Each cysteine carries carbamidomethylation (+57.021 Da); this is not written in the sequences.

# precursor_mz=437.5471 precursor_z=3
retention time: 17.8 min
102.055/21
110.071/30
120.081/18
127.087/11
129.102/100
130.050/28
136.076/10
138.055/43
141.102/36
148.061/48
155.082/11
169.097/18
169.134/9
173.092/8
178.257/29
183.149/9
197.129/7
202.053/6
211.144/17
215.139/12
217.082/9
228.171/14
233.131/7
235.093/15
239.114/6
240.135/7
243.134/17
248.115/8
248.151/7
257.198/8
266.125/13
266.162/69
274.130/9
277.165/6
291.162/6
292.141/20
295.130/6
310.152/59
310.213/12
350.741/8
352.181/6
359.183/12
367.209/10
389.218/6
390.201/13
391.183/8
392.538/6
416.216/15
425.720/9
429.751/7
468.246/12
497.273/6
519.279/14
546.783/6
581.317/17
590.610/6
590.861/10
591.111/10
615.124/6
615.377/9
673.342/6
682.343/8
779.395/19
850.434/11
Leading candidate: AM[+15.9949]LEAPYKKDE (confidence 99%)
Modified residues: oxidation on M2; Elemental formula: C57H91N13O20S; Monoisotopic mass: 1309.6224 Da; Precursor error: -2.2 ppm; Bond coverage: 7 of 10; Protein match: RNA-binding protein 39 (RBM39, Q14498); Position in protein: 9-19; Species: Homo sapiens; Precursor neutral mass: 1309.619 Da; Stretches of unproven order: A1-M2, L3-E4, K9-D10
Fragment matches:
m/z 102.055: E immonium
m/z 130.050: y1-H2O
m/z 136.076: Y immonium
m/z 148.061: y1
m/z 155.082: b2-CH4SO
m/z 390.201: y6++
m/z 391.183: y3
m/z 416.216: parent-CH4SO+++
m/z 425.720: y7++
m/z 468.246: b5-CH4SO
m/z 519.279: y4
m/z 546.783: y9++
m/z 682.343: y5
m/z 779.395: y6
m/z 850.434: y7

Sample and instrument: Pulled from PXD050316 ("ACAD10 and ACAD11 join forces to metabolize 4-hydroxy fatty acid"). Sample species: Homo sapiens. Experimental condition: material: cell lysate affinity pull-down; extract: anti-HA pull-down. The protein sample was treated with Glu-C for digestion. Note that the data were acquired on Orbitrap Fusion Lumos with HCD fragmentation.